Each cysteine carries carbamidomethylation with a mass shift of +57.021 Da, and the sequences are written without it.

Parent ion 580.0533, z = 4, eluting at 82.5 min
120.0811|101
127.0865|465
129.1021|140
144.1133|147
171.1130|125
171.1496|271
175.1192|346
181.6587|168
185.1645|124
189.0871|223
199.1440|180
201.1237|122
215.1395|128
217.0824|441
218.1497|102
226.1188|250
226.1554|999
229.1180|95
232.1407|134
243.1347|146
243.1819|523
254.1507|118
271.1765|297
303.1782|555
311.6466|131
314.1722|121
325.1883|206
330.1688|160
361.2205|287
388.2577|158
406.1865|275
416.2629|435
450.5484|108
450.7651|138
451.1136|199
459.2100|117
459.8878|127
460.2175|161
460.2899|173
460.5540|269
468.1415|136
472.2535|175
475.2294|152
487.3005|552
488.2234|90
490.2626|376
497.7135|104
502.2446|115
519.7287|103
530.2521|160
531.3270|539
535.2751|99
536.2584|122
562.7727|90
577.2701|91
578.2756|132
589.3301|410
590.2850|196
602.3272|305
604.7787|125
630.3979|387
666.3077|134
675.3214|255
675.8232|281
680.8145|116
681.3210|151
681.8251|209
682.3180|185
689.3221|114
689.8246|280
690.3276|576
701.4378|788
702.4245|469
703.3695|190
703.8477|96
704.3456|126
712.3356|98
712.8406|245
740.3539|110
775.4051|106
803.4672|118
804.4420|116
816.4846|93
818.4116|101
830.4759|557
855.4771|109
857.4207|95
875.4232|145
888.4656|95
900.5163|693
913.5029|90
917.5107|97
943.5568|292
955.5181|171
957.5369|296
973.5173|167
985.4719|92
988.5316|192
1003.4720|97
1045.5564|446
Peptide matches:
* VVVTKDETTIVEGAGDTDAIAGR: 0.99
Monoisotopic mass: 2316.1809 Da
Precursor mass error: +1.4 ppm
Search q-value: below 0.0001
Protein: Chaperonin GroEL 2 (groEL2, P9WPE7)
Position in protein: 321-343
Observed mass: 2316.184 Da
Fragment ions:
- y3, 303.1782
- y5, 487.3005
- y4, 416.2629
- y1, 175.1192
- y6, 602.3272
- a2, 171.1496
- y7, 703.3695
- b2, 199.1440
- b9-H2O, 955.5181
- b9, 973.5173
- y9, 875.4232
- y2, 232.1407
- y11 2+, 502.2446
- y11, 1003.4720
- y9-H2O, 857.4207
- y11-H2O, 985.4719
Probably mixed in: SELEAVAATLR (2+, m/z 580.32): b2 217.0824, b3 330.1688, b4 459.2100, y4 460.2899, y5 531.3270, y6 630.3979, y8 830.4759, y9 943.5568

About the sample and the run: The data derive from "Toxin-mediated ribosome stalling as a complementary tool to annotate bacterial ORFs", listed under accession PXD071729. Source organism: Mycobacterium tuberculosis H37Rv. Protein digestion was performed with trypsin. Which instrument? Orbitrap Eclipse.